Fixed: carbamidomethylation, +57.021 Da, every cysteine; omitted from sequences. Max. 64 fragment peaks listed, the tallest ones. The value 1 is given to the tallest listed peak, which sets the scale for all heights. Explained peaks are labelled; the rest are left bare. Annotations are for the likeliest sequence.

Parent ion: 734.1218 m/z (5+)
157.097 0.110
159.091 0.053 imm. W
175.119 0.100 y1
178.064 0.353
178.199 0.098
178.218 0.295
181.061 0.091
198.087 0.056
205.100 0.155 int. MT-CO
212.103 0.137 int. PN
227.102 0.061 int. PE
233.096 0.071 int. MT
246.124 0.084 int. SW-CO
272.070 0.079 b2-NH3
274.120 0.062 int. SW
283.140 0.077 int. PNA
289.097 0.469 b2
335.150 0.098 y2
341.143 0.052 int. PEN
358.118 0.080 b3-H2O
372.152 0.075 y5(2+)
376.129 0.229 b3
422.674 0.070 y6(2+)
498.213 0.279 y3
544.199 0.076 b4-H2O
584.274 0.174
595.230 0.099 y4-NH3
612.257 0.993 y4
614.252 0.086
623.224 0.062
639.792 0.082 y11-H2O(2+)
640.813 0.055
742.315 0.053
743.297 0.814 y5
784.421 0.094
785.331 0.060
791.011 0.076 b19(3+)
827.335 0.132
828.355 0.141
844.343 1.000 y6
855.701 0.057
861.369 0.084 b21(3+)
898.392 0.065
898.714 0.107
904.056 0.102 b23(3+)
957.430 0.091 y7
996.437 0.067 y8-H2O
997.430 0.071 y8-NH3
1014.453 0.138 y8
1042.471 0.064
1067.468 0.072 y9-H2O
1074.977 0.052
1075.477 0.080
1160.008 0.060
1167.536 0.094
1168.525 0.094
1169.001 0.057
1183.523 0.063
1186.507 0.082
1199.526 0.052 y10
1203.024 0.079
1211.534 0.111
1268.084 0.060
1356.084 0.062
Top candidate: CQSWSSMTPHWHEKTPENFPNAGLTMNYCR
Est. probability: 0.90
Modifications: only the fixed ones
Molecular formula: C158H228N46O48S4
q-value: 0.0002
Precursor neutral mass: 3665.573 Da
Order not shown by the fragments: C1-Q2, W4-F19

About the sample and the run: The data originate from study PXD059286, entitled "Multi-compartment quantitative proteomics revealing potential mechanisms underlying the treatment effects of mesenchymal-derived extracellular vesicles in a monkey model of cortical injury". The sample material stems from Macaca mulatta. Sample details: material: depleted plasma; health: cortical injury of primary motor cortex; time: 14 days after injury (before second infusion). Enzyme: trypsin. The measurements used Orbitrap Fusion Lumos as the mass spectrometer and HCD for fragmentation.